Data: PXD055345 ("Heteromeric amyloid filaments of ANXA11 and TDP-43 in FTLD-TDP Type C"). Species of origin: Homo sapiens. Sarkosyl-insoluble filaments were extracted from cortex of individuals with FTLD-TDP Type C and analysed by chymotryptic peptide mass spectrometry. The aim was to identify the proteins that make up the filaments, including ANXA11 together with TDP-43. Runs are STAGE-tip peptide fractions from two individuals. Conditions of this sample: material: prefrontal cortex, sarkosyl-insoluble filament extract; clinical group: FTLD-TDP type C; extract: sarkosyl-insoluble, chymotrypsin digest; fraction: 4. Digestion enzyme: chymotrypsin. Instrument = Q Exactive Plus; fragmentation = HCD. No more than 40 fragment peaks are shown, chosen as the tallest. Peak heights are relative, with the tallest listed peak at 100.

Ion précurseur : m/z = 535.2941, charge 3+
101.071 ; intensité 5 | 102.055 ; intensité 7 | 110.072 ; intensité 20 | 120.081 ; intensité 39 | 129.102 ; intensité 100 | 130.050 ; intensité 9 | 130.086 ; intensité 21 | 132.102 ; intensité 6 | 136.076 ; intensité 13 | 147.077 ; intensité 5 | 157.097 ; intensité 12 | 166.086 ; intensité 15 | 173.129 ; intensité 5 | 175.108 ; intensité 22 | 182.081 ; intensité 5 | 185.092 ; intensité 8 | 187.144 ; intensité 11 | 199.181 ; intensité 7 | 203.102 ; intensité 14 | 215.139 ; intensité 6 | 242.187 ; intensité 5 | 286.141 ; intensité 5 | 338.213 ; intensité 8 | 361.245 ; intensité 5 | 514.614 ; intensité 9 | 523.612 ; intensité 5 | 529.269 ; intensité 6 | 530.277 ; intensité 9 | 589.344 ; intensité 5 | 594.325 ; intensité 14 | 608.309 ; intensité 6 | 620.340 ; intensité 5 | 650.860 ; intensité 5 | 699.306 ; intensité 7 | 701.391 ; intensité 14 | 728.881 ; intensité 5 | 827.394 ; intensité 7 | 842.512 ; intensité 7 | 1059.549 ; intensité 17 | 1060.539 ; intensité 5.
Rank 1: TTTIKPGDDWKKTL
Estimated probability: 0.99
Modifications: none | Elemental formula: C72H118N18O23 | Calculated mass: 1602.8617 Da | Protein: Probable ATP-dependent RNA helicase DDX6 (DDX6, P26196) | Taxon: Homo sapiens | Precursor neutral mass: 1602.860 Da | Termini: one end was not made by the enzyme | Residues the ladder does not order: T3-I4, P6-D9, W10-K11, K12-T13
Marked peaks: y1 +L 132.102; y3 +KT 361.245; y5^2 +WK 338.213; y9 1059.549; y9^2 530.277; y10^2 +K 594.325; y12^2 +TI 701.391; b2 +TT 203.102; y2-18 215.139; b2-18 185.092; b3-18 286.141; a2 175.108; internal PGDDWK 699.306